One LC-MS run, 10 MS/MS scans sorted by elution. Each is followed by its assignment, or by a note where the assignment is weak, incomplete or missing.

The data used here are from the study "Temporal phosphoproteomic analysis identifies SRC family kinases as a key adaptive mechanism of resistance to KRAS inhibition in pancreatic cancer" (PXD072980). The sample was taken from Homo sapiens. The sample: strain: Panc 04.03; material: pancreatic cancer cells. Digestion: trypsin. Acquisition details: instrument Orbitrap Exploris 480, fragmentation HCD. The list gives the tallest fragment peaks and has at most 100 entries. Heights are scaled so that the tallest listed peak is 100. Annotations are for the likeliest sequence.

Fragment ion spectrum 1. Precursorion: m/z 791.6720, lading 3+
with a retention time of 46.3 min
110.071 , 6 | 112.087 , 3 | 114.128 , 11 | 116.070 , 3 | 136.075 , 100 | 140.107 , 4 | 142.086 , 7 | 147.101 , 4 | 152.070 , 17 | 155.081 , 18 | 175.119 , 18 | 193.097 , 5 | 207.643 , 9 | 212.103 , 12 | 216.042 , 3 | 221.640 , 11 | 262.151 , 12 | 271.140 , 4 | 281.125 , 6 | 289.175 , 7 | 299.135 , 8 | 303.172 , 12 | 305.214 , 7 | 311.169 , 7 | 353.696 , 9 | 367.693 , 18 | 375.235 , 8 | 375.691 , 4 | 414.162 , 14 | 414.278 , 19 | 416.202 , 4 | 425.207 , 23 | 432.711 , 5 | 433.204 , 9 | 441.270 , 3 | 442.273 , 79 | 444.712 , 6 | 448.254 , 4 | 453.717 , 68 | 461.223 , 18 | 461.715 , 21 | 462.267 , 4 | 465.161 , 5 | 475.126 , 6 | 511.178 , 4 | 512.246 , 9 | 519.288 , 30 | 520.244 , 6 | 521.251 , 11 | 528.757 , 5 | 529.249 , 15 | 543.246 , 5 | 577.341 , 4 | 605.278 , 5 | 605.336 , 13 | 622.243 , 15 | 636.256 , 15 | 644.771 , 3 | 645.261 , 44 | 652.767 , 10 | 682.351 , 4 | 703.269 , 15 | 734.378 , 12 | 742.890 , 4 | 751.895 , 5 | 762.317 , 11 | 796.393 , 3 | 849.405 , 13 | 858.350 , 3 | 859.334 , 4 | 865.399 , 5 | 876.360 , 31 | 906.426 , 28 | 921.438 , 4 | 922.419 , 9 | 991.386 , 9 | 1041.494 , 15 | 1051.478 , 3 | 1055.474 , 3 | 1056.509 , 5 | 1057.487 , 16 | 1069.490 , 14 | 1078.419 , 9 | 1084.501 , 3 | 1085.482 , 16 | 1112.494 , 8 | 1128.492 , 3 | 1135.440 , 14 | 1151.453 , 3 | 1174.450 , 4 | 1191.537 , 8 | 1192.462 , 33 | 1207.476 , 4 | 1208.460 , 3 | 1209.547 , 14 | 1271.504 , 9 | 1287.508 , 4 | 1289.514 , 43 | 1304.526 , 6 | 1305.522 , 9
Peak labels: no ion series assigned
Putative peptide: none found

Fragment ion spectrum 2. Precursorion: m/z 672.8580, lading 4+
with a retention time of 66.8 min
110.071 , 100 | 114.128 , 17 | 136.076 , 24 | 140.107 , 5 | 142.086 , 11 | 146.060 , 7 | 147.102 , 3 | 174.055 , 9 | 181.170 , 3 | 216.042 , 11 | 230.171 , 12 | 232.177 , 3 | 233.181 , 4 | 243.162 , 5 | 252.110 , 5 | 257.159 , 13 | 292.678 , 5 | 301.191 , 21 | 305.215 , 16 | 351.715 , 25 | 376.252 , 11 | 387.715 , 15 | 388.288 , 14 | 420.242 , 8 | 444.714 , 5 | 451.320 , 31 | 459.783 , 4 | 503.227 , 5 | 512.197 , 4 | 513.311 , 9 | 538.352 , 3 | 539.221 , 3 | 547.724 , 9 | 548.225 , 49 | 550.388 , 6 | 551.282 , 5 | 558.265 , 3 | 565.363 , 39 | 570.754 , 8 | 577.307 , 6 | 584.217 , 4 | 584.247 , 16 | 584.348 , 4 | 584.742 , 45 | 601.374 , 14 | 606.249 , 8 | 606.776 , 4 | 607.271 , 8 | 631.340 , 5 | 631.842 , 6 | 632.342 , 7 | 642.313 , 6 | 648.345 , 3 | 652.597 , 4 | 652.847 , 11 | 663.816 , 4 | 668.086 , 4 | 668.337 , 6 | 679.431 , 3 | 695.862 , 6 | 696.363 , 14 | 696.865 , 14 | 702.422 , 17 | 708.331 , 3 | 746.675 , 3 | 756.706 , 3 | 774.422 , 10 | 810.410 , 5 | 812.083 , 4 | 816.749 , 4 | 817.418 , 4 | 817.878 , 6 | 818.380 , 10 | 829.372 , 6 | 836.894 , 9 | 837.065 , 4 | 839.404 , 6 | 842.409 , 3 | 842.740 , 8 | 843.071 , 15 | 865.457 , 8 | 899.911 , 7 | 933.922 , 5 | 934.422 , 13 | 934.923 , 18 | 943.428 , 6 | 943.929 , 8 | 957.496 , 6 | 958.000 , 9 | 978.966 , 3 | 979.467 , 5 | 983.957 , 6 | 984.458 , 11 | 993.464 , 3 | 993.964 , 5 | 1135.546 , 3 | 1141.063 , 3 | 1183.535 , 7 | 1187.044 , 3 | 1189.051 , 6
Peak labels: no ion series assigned
Putative peptide: unidentified

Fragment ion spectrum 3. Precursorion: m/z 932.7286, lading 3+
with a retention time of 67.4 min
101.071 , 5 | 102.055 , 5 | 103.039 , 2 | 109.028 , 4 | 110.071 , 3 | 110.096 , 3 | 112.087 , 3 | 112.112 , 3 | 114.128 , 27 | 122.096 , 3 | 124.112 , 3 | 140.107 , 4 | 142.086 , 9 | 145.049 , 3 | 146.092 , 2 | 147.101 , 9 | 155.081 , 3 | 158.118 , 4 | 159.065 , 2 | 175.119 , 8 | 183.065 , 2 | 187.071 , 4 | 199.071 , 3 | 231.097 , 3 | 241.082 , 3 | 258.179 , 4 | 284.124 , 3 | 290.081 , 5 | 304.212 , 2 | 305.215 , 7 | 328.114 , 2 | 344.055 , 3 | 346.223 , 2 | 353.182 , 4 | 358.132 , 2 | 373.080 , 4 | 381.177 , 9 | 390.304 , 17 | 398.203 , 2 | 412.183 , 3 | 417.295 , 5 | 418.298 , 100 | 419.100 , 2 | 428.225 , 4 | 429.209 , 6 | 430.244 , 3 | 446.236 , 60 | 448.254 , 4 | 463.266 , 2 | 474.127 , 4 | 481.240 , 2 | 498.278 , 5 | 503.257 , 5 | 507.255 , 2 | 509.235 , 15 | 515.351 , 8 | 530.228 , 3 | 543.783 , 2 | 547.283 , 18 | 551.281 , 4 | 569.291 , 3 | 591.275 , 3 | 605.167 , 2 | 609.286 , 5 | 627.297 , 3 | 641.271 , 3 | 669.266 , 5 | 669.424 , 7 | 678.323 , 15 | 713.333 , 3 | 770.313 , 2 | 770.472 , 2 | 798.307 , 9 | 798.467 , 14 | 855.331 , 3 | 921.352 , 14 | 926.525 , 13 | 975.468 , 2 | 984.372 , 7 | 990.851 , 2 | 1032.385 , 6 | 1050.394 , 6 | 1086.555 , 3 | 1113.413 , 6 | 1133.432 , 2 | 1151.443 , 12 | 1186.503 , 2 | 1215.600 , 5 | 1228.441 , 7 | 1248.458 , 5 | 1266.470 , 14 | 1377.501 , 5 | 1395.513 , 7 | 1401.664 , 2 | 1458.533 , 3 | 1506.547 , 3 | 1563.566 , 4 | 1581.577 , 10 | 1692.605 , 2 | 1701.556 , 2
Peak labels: 101.071 [Imm-Q], 102.055 [Imm-E], 112.087 [Imm-R-NH3], 155.081 [int(PG)], 175.119 [y1], 187.071 [int(GE)], 231.097 [int(TE)], 284.124 [int(PGE)], 290.081 [int(C(+57.02)E)], 305.215 [cleaved tag], 373.080 [int(EY(+79.97))], 381.177 [int(PPGE)], 390.304 [a1], 412.183 [int(PGEQ)], 418.298 [b1], 428.225 [y4-H2O], 429.209 [y4-NH3], 446.236 [y4], 474.127 [int(TEY(+79.97))], 509.235 [int(PPGEQ)], 515.351 [b2], 547.283 [y5], 605.167 [int(TEY(+79.97)M)], 669.266 [int(PPGEQC(+57.02))], 669.424 [b4], 678.323 [y6], 770.472 [a5], 798.467 [b5], 921.352 [y7], 926.525 [b6], 990.851 [y16-H2O++], 1032.385 [y8-H2O], 1050.394 [y8], 1086.555 [b7], 1133.432 [y9-H2O], 1151.443 [y9], 1215.600 [b8], 1248.458 [y10-H2O], 1266.470 [y10], 1377.501 [y11-H2O], 1395.513 [y11], 1401.664 [b10], 1506.547 [y12-H2O], 1563.566 [y13-H2O], 1581.577 [y13], 1692.605 [y14-H2O]
Putative peptide: (+304.21)-LPPGEQC(+57.02)EGEEDTEY(+79.97)MTPSSR - 99%
Precursor error: +0.4 ppm

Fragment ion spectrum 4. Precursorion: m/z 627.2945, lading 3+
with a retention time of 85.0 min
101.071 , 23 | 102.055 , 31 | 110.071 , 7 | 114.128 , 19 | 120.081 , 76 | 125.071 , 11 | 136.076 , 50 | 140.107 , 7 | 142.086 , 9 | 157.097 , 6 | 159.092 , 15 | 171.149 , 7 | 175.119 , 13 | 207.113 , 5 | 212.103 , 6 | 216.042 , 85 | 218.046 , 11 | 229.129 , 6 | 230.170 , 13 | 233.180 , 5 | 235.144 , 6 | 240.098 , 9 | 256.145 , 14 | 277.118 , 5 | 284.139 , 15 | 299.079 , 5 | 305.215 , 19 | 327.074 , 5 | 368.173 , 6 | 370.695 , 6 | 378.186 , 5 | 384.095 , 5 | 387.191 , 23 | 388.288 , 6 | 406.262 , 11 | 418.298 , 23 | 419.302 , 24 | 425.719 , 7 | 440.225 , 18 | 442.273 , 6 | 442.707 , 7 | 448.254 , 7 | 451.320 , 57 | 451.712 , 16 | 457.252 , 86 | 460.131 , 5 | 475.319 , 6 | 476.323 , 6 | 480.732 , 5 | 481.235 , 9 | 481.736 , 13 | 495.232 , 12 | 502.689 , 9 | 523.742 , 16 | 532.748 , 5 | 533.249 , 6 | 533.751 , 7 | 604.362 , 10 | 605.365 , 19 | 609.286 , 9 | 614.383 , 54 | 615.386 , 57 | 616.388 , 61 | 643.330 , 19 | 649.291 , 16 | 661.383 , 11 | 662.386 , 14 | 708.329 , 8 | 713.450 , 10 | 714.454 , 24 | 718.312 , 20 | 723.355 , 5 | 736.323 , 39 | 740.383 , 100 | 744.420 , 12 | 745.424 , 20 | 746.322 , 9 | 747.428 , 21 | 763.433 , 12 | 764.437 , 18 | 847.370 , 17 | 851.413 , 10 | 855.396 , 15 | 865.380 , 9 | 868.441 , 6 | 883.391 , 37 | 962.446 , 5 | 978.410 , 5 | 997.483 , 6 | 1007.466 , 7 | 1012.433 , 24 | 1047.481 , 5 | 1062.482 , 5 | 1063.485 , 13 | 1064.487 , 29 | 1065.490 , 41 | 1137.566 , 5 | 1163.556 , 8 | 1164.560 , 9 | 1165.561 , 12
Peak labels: 101.071 [Imm-Q], 102.055 [Imm-E], 120.081 [Imm-F], 136.076 [Imm-Y], 159.092 [Imm-W], 175.119 [y1], 216.042 [Imm-Y(ph)], 229.129 [y4++], 305.215 [cleaved tag], 370.695 [y6++], 406.262 [b1], 440.225 [y4-NH3], 457.252 [y4], 495.232 [int(PWPN)], 643.330 [y5], 649.291 [b2], 708.329 [a3], 718.312 [b3-H2O], 723.355 [y6-NH3], 736.323 [b3], 740.383 [y6], 851.413 [y7-NH3], 855.396 [a4], 865.380 [b4-H2O], 868.441 [y7], 883.391 [b4], 997.483 [y8], 1012.433 [b5]
Putative peptide: (+304.21)-TY(+79.97)SFEQPWPNAR - 99%
Precursor error: -0.5 ppm

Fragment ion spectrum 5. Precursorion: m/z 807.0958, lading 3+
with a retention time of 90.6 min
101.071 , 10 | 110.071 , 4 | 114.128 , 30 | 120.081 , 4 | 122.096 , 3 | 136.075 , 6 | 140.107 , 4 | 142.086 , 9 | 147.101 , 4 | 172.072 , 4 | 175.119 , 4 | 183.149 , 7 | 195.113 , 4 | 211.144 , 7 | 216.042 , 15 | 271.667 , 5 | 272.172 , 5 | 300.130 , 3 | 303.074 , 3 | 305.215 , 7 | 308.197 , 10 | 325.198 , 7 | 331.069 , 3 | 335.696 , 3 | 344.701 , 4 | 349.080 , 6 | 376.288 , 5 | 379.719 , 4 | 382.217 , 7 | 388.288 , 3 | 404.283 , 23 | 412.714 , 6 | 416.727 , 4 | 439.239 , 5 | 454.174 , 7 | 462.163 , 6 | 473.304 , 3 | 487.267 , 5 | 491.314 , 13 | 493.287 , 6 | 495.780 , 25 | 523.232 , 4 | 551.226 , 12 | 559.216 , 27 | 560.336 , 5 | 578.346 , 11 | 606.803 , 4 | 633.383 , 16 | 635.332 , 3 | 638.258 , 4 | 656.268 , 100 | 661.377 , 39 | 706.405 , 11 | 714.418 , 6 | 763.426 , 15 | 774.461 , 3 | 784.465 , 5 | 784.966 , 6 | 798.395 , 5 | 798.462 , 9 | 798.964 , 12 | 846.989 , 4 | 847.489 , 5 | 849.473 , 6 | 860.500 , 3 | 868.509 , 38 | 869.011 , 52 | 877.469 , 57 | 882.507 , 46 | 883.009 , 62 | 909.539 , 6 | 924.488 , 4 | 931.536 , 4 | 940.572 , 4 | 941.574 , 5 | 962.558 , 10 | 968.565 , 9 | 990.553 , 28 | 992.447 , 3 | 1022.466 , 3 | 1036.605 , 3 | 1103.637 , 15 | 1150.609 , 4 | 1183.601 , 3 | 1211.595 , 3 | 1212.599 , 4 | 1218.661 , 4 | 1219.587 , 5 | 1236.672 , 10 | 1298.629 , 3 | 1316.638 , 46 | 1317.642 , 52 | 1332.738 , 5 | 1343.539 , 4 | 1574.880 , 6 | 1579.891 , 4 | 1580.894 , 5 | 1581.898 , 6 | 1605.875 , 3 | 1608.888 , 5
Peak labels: 101.071 [Imm-Q], 136.075 [Imm-Y], 172.072 [int(GN)], 183.149 [int(IP-CO)], 195.113 [int(PP)], 211.144 [int(IP)], 216.042 [Imm-Y(ph)], 300.130 [int(QGN)], 305.215 [cleaved tag], 308.197 [int(PPL)], 325.198 [int(PAR)], 331.069 [y2-H2O], 349.080 [y2], 376.288 [a1], 404.283 [b1], 454.174 [int(PLY(+79.97))], 462.163 [y3], 473.304 [b2-H2O], 491.314 [b2], 493.287 [int(PARPA)], 551.226 [int(PPLY(+79.97))], 559.216 [y4], 560.336 [b3-H2O], 578.346 [b3], 638.258 [y5-H2O], 656.268 [y5], 706.405 [b4], 714.418 [b11++], 763.426 [b5], 798.462 [b13++], 798.964 [b13++ isotope], 846.989 [b14++], 847.489 [b14++ isotope], 849.473 [a6], 877.469 [b6], 882.507 [b15++], 883.009 [b15++ isotope], 962.558 [a7], 990.553 [b7], 992.447 [y9], 1103.637 [b8], 1219.587 [y11], 1298.629 [y12-H2O], 1316.638 [y12], 1317.642 [y12 isotope]
Putative peptide: (+304.21)-VSSQGNLIPARPAPAPPLY(+79.97)S - 99%
Precursor error: +0.9 ppm

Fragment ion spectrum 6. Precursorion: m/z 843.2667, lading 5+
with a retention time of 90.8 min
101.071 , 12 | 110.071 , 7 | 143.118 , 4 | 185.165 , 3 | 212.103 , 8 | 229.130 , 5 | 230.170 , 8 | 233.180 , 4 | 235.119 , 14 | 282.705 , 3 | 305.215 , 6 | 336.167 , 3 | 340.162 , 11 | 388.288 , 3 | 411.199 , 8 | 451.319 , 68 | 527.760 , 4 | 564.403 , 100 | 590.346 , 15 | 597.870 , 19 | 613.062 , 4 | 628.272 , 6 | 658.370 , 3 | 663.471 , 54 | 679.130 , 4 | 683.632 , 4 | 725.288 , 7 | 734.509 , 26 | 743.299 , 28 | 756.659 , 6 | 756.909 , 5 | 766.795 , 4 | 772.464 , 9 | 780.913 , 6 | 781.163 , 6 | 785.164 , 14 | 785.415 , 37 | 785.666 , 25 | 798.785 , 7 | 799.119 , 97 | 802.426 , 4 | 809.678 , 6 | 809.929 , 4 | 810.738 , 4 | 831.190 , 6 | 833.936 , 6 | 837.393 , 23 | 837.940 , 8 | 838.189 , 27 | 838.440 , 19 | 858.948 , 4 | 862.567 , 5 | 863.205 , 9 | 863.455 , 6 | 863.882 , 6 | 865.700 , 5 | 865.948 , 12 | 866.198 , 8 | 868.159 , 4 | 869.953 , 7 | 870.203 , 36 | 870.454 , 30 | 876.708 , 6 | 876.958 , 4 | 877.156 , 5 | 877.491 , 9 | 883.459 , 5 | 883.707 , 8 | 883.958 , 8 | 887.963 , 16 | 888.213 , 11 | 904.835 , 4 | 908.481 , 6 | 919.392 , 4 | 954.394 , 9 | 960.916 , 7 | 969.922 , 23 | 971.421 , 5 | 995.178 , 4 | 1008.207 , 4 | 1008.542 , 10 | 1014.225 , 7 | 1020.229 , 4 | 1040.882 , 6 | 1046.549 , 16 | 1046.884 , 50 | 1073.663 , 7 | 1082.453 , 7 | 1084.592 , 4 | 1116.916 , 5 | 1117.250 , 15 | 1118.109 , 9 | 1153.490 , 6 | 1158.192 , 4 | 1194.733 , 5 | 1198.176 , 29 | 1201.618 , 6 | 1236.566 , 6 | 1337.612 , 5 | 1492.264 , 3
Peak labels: 101.071 [Imm-Q], 110.071 [Imm-H], 282.705 [y2++], 305.215 [cleaved tag], 336.167 [int(PHT)], 340.162 [int(PNQ)], 411.199 [int(PNQA)], 451.319 [y1], 564.403 [y2], 597.870 [b5++], 613.062 [b8+++], 628.272 [int(PHTYE)], 663.471 [y3], 734.509 [y4], 743.299 [int(PHTYED)], 799.119 [b12+++], 862.567 [y5], 877.156 [b14+++], 877.491 [b14+++ isotope], 908.481 [y13++], 1008.207 [b17+++], 1008.542 [b17+++ isotope], 1046.549 [b18+++], 1046.884 [b18+++ isotope], 1073.663 [y7], 1116.916 [b20+++], 1117.250 [b20+++ isotope], 1194.733 [b5], 1198.176 [b12++]
Putative peptide: (+304.21)-SEQLK(+304.21)PLK(+304.21)TY(+79.97)VDPHTYEDPNQAVLK(+304.21) picked at isotope +2 - 80% or (+304.21)-SEQLK(+304.21)PLK(+304.21)TYVDPHTY(+79.97)EDPNQAVLK(+304.21) picked at isotope +2 - 5%
These differ only in where the modification sits.

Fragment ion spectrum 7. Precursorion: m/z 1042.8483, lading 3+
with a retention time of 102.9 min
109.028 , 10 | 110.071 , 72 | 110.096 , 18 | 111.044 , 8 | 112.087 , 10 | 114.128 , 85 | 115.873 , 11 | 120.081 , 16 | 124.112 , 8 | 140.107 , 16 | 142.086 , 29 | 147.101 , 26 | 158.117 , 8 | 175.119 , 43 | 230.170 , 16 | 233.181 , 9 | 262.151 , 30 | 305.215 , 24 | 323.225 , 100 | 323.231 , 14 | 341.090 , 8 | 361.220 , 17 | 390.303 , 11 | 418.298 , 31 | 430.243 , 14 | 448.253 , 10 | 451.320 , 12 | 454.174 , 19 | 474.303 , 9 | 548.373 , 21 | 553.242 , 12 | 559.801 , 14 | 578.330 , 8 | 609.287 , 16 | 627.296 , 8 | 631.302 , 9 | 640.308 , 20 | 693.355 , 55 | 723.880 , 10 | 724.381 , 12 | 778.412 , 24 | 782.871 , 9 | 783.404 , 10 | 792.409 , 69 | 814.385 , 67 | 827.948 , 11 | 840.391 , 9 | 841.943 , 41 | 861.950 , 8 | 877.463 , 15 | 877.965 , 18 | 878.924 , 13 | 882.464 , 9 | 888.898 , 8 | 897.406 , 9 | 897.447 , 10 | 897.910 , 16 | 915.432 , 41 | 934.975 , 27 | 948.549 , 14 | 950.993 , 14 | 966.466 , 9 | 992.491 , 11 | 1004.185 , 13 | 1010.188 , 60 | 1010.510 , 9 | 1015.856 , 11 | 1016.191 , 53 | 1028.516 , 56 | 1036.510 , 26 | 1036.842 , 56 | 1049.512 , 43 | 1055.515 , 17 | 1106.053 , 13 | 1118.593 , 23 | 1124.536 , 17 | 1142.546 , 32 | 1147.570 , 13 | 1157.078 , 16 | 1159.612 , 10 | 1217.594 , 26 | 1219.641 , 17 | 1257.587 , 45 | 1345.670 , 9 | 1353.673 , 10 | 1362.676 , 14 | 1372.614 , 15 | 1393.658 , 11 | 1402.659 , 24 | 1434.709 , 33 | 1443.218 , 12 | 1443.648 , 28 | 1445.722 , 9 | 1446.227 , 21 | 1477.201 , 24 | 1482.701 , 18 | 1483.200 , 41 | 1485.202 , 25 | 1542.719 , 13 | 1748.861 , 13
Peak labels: no ion series assigned
Putative peptide: no reliable match

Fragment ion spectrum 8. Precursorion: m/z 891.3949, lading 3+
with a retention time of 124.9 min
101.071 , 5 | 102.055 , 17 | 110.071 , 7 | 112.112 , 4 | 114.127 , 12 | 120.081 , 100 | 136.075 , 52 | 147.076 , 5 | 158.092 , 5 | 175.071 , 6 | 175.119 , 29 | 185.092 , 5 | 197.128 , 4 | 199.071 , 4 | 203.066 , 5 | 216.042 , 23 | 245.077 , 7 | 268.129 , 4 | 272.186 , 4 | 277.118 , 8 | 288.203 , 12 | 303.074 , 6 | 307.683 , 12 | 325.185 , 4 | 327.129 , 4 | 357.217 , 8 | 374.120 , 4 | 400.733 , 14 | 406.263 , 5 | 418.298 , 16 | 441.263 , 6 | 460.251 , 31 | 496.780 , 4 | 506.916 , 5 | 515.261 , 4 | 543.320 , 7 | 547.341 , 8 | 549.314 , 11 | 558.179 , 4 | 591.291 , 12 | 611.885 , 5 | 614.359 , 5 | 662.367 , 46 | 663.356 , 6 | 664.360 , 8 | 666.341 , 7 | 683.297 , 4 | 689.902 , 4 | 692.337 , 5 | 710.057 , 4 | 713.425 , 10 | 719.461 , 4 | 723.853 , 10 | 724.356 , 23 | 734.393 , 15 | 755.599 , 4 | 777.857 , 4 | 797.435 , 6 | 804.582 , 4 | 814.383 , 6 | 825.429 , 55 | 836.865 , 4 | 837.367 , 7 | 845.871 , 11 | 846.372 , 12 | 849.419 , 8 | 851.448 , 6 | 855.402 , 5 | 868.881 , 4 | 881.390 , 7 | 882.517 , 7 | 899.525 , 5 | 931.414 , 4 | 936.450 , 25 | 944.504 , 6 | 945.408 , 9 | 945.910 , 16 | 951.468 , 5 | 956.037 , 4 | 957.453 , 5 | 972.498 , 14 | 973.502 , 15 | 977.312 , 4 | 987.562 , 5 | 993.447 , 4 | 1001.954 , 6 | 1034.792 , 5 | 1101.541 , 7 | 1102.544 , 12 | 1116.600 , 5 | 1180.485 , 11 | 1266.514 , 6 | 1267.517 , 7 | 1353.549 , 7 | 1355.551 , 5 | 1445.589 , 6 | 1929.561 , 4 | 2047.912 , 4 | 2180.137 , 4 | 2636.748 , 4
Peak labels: 102.055 [Imm-E], 120.081 [Imm-F], 136.075 [Imm-Y], 147.076 [int(SS-CO)], 158.092 [y1-NH3], 175.071 [int(SS)], 175.119 [y1], 203.066 [int(DS)], 216.042 [Imm-Y(ph)], 245.077 [int(ED)], 277.118 [int(FE)], 288.203 [y2], 418.298 [b1], 547.341 [b2], 549.314 [y4], 662.367 [b3], 663.356 [y5], 664.360 [y5 isotope], 734.393 [y6], 797.435 [a4], 825.429 [b4], 849.419 [y7], 936.450 [y8], 944.504 [a5], 972.498 [b5], 973.502 [b5 isotope], 1101.541 [b6], 1102.544 [b6 isotope], 1266.514 [y10], 1267.517 [y10 isotope], 1353.549 [y11]
Putative peptide: (+304.21)-LEDYFETDSSY(+79.97)SDANNFIR picked at isotope +2 - 98%

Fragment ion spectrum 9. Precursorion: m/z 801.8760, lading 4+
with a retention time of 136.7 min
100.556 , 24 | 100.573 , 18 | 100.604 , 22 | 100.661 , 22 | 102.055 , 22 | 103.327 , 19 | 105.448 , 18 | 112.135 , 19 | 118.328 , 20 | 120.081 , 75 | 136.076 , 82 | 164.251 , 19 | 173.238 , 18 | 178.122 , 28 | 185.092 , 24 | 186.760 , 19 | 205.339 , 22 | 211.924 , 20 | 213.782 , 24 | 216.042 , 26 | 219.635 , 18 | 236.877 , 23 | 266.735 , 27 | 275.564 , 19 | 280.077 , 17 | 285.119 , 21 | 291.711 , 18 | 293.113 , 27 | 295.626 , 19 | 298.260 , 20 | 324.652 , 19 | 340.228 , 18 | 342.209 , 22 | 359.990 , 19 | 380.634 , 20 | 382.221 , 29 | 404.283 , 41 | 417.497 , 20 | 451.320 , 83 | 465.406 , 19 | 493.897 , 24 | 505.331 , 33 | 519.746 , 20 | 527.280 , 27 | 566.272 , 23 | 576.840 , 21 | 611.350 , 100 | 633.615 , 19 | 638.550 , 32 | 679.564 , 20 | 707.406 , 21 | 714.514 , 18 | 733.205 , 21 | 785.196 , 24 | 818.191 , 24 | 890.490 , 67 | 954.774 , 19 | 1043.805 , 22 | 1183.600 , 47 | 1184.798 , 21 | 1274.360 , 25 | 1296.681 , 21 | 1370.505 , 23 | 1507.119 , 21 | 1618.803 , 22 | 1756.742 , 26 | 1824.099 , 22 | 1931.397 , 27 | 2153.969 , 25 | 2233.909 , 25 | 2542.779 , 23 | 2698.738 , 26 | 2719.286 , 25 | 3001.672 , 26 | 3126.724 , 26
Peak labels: 102.055 [Imm-E], 120.081 [Imm-F], 136.076 [Imm-Y], 216.042 [Imm-Y(ph)], 404.283 [b1], 451.320 [y1], 505.331 [b2], 611.350 [y2], 707.406 [y3-NH3], 890.490 [b5]
Putative peptide: (+304.21)-VTQEQYELY(+79.97)C(+57.02)EMGSTFQLC(+57.02)K(+304.21) picked at isotope +2 - 60% or (+304.21)-VTQEQY(+79.97)ELYC(+57.02)EMGSTFQLC(+57.02)K(+304.21) picked at isotope +2 - 20%
These differ only in where the modification sits.

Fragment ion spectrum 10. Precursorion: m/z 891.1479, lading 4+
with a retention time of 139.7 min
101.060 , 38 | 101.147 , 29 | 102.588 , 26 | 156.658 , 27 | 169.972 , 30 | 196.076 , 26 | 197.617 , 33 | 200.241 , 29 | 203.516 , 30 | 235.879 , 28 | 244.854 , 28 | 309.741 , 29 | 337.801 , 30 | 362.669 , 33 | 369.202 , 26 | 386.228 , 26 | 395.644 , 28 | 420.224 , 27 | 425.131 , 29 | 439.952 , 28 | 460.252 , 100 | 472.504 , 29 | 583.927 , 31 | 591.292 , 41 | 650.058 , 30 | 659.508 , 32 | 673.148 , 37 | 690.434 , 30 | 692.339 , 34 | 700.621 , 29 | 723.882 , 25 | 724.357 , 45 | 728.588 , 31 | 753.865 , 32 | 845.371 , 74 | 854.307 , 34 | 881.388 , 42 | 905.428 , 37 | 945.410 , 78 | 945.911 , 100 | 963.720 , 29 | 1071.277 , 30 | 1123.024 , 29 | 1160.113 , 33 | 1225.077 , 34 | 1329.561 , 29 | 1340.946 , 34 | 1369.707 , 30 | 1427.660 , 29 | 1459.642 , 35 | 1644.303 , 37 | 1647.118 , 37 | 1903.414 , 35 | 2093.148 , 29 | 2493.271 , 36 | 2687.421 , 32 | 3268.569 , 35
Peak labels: 460.252 [y4], 591.292 [y5], 692.339 [y6], 845.371 [b12++], 945.410 [b14++], 945.911 [b14++ isotope], 1329.561 [y11]
Putative peptide: (+304.21)-THAVSVSETDDY(+79.97)AEIIDEEDTYTMPSTR picked at isotope +2 - 60%